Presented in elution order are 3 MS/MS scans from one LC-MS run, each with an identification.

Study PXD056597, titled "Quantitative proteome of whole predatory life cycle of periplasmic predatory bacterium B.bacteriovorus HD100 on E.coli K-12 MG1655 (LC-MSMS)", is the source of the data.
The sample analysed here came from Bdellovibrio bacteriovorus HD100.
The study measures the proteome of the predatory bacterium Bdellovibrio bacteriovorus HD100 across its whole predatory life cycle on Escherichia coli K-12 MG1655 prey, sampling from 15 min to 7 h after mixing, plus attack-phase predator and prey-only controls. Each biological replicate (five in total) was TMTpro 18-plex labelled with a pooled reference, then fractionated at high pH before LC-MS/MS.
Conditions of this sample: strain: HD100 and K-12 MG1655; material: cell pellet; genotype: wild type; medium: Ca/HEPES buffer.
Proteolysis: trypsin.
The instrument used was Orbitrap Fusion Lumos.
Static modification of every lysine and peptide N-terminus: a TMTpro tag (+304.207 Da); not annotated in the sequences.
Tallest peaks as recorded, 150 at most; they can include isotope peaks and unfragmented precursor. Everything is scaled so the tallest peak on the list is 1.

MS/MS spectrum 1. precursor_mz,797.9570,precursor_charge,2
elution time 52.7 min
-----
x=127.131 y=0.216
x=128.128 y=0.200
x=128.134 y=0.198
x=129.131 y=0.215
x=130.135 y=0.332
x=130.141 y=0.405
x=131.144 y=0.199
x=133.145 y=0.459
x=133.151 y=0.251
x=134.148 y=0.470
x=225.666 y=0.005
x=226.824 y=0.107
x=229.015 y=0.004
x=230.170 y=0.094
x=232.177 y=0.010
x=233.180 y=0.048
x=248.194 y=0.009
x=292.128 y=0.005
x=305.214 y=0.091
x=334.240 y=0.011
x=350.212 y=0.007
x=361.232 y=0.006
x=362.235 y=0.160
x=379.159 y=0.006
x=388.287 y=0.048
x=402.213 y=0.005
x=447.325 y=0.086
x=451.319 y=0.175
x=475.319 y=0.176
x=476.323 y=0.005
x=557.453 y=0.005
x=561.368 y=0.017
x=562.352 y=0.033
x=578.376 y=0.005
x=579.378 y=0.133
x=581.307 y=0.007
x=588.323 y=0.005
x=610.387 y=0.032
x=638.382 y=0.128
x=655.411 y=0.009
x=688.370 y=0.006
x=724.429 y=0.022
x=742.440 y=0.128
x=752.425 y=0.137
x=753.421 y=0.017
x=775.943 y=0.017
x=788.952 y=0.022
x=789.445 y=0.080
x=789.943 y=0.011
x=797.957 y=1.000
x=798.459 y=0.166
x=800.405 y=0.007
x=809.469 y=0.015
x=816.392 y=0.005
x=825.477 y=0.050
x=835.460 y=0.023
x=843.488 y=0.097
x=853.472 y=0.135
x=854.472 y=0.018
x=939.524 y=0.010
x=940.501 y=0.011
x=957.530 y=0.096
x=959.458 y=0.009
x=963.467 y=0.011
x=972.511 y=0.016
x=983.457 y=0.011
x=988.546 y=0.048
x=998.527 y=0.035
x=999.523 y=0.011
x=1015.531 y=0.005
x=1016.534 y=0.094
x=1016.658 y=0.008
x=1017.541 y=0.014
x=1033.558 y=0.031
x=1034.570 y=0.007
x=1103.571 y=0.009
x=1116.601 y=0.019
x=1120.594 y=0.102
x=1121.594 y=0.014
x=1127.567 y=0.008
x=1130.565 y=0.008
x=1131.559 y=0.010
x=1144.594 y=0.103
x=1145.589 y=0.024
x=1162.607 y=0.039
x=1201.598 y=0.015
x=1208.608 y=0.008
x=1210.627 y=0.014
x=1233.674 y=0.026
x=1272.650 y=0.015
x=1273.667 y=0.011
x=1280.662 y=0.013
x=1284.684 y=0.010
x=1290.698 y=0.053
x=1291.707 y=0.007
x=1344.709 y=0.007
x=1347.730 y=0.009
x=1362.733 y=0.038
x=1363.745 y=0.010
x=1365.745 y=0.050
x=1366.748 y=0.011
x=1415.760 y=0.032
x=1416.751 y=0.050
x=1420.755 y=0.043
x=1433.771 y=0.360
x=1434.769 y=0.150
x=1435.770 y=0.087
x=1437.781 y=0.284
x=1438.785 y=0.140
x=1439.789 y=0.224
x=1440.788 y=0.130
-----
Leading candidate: GIYNTYQK
Match confidence: 99%
Error: -1.1 ppm
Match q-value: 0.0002
Measured neutral mass: 1593.899 Da
Peak assignments: 127.131 tag reporter; 128.128 tag reporter; 128.134 tag reporter; 129.131 tag reporter; 130.135 tag reporter; 130.141 tag reporter; 131.144 tag reporter; 133.145 tag reporter; 133.151 tag reporter; 134.148 tag reporter; 292.128 internal-YQ; 305.214 tag ion; 334.240 a1; 362.235 b1; 379.159 internal-YNT; 447.325 a2; 451.319 y1; 475.319 b2; 476.323 b2 iso1; 561.368 y2-H2O; 562.352 y2-NH3; 579.378 y2; 610.387 a3; 638.382 b3; 724.429 y3-H2O; 742.440 y3; 752.425 b4; 753.421 b4 iso1; 788.952 precursor-H2O++; 789.445 precursor-NH3++; 789.943 precursor-NH3++ iso1; 797.957 precursor++; 798.459 precursor++ iso1; 825.477 y4-H2O; 835.460 b5-H2O; 843.488 y4; 853.472 b5; 854.472 b5 iso1; 939.524 y5-H2O; 940.501 y5-NH3; 957.530 y5; 988.546 a6; 998.527 b6-H2O; 999.523 b6-H2O iso1; 1016.534 b6; 1017.541 b6 iso1; 1103.571 y6-NH3; 1116.601 a7; 1120.594 y6; 1121.594 y6 iso1; 1127.567 b7-NH3; 1144.594 b7; 1145.589 b7 iso1; 1233.674 y7

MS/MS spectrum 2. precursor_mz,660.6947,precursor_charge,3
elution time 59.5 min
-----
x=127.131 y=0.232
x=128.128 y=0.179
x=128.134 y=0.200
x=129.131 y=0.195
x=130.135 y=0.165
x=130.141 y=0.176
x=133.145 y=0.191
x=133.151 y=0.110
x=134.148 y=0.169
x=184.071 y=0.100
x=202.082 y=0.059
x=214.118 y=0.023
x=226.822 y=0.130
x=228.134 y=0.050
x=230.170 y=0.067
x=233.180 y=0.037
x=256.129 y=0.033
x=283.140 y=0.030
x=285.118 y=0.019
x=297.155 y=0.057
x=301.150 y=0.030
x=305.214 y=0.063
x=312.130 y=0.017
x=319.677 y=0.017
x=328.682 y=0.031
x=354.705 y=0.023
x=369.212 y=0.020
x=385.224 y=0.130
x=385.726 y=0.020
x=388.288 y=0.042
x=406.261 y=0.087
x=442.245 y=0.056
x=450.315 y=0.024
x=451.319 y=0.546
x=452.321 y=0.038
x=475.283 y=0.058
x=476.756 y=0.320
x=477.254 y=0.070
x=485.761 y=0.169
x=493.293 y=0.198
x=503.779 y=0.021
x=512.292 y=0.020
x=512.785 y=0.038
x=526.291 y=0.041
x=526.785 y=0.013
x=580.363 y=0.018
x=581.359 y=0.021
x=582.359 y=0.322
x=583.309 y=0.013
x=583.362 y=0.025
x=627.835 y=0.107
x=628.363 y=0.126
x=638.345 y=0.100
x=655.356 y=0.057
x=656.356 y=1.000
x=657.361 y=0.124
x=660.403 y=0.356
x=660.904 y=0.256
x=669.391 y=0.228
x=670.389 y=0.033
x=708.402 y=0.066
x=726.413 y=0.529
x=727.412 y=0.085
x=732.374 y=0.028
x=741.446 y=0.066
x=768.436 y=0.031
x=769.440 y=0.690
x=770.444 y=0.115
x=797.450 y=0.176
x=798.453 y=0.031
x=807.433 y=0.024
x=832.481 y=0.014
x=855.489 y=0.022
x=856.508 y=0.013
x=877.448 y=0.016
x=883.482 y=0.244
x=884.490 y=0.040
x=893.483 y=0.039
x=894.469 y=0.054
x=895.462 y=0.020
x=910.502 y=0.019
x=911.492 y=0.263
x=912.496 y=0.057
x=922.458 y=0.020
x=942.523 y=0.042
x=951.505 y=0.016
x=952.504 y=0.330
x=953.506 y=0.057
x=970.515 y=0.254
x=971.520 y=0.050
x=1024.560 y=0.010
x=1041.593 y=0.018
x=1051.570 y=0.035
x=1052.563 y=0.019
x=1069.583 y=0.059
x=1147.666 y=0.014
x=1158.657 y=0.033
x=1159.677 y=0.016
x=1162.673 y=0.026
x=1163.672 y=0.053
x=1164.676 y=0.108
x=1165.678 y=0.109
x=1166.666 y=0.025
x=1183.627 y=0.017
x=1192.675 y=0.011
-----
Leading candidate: TSYINSVNAGSMK
Match confidence: 99%
Error: -1.0 ppm
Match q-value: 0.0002
Measured neutral mass: 1979.062 Da
Peak assignments: 127.131 tag reporter; 128.128 tag reporter; 128.134 tag reporter; 129.131 tag reporter; 130.135 tag reporter; 130.141 tag reporter; 133.145 tag reporter; 133.151 tag reporter; 134.148 tag reporter; 184.071 internal-NS-H2O; 202.082 internal-NS; 214.118 internal-VN; 228.134 internal-IN; 283.140 internal-NSV-H2O; 301.150 internal-NSV; 305.214 tag ion; 354.705 y4-H2O++; 406.261 b1; 442.245 y10+++; 451.319 y1; 452.321 y1 iso1; 475.283 b2-H2O; 493.293 b2; 582.359 y2; 583.362 y2 iso1; 628.363 a3; 638.345 b3-H2O; 656.356 b3; 657.361 b3 iso1; 669.391 y3; 670.389 y3 iso1; 708.402 y4-H2O; 726.413 y4; 727.412 y4 iso1; 741.446 a4; 769.440 b4; 770.444 b4 iso1; 797.450 y5; 798.453 y5 iso1; 855.489 a5; 883.482 b5; 884.490 b5 iso1; 893.483 y6-H2O; 894.469 y6-NH3; 911.492 y6; 912.496 y6 iso1; 942.523 a6; 952.504 b6-H2O; 953.506 b6-H2O iso1; 970.515 b6; 971.520 b6 iso1; 1041.593 a7; 1051.570 b7-H2O; 1069.583 b7; 1183.627 b8

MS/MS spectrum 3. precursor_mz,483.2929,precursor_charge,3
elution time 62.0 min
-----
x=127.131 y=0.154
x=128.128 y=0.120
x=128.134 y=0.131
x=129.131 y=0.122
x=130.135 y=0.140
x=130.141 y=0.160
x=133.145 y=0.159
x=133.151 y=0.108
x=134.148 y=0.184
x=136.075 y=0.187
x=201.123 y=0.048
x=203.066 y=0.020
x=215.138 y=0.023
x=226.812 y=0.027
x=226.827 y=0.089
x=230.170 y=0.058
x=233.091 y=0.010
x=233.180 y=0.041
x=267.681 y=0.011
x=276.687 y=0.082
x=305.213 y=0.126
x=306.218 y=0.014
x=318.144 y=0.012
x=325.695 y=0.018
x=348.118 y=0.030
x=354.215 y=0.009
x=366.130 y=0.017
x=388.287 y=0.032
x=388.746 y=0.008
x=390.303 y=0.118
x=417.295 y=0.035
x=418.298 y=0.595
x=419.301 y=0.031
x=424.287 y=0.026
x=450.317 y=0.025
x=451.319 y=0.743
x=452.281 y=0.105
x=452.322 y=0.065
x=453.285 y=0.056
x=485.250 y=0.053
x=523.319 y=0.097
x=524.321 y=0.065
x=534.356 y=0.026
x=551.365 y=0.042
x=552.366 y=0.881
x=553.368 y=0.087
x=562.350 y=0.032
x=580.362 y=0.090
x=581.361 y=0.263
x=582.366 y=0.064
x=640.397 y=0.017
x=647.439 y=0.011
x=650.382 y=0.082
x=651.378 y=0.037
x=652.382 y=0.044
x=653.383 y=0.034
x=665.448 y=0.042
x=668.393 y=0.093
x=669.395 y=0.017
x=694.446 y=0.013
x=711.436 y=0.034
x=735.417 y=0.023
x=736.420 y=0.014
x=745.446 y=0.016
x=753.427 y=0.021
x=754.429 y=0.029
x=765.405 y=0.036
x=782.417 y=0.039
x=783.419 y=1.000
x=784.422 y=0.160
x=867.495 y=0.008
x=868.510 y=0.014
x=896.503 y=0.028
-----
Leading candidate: IYSDITK
Match confidence: 99%
Error: -0.7 ppm
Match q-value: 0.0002
Measured neutral mass: 1446.857 Da
Peak assignments: 127.131 tag reporter; 128.128 tag reporter; 128.134 tag reporter; 129.131 tag reporter; 130.135 tag reporter; 130.141 tag reporter; 133.145 tag reporter; 133.151 tag reporter; 134.148 tag reporter; 136.075 immonium Y; 203.066 internal-SD; 215.138 internal-IT; 267.681 y2-H2O++; 276.687 y2++; 305.213 tag ion; 306.218 tag ion iso1; 348.118 internal-YSD-H2O; 366.130 internal-YSD; 390.303 a1; 418.298 b1; 419.301 b1 iso1; 451.319 y1; 452.322 y1 iso1; 534.356 y2-H2O; 552.366 y2; 553.368 y2 iso1; 581.361 b2; 582.366 b2 iso1; 640.397 a3; 647.439 y3-H2O; 650.382 b3-H2O; 665.448 y3; 668.393 b3; 669.395 b3 iso1; 765.405 b4-H2O; 783.419 b4; 784.422 b4 iso1; 868.510 a5; 896.503 b5